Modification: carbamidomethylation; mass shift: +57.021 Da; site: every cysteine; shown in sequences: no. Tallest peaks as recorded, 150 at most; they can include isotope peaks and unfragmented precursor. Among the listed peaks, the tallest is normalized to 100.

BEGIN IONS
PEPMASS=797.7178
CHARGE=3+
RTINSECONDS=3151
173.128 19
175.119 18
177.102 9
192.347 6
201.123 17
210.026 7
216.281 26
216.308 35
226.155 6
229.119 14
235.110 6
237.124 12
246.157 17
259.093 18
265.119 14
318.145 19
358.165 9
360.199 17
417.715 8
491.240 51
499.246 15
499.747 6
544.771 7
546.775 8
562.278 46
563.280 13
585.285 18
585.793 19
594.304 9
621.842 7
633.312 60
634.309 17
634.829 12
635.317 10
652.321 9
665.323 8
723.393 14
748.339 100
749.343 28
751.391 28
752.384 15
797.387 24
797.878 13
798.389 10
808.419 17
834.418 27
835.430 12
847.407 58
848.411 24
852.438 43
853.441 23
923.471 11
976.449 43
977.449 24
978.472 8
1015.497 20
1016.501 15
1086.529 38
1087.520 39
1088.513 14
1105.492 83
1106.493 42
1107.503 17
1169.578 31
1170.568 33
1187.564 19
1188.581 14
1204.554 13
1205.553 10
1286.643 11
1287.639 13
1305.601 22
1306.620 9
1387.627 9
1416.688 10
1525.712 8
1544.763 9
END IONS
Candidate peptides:
1) SRGFGFVTYATVEEVDAAMNAR | high
Modified residues: none | Elemental formula: C104H159N29O34S | Precursor mass error: -0.4 ppm | Explained intensity: 78% | Bond coverage: 16 of 21 | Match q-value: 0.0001 | Observed mass: 2390.132 Da
Matched peaks: 173.128 internal VT-CO; 175.119 y1; 201.123 internal VT; 229.119 internal VE; 237.124 internal TY-CO; 246.157 y2; 259.093 internal EE; 265.119 internal TY; 318.145 b6-NH3^2+; 360.199 y3; 417.715 b8-H2O^2+; 491.240 y4; 499.246 b9-H2O^2+; 499.747 b9-H2O^2+ 13C; 562.278 y5; 563.280 y5 13C; 585.285 b11-H2O^2+; 585.793 b11-NH3^2+; 594.304 b11^2+; 633.312 y6; 634.309 y6 13C; 634.829 b12-H2O^2+; 635.317 y6 13C2; 652.321 b6; 723.393 a7; 748.339 y7; 749.343 y7 13C; 751.391 b7; 834.418 b8-H2O; 847.407 y8; 848.411 y8 13C; 852.438 b8; 853.441 b8 13C; 976.449 y9; 977.449 y9 13C; 1015.497 b9; 1016.501 b9 13C; 1086.529 b10; 1105.492 y10; 1106.493 y10 13C; 1107.503 y10 13C2; 1169.578 b11-H2O; 1170.568 b11-NH3; 1187.564 b11; 1204.554 y11; 1205.553 y11 13C; 1286.643 b12; 1287.639 b12 13C; 1305.601 y12; 1544.763 b14

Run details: Sample origin: Homo sapiens. The proteins had been digested by trypsin.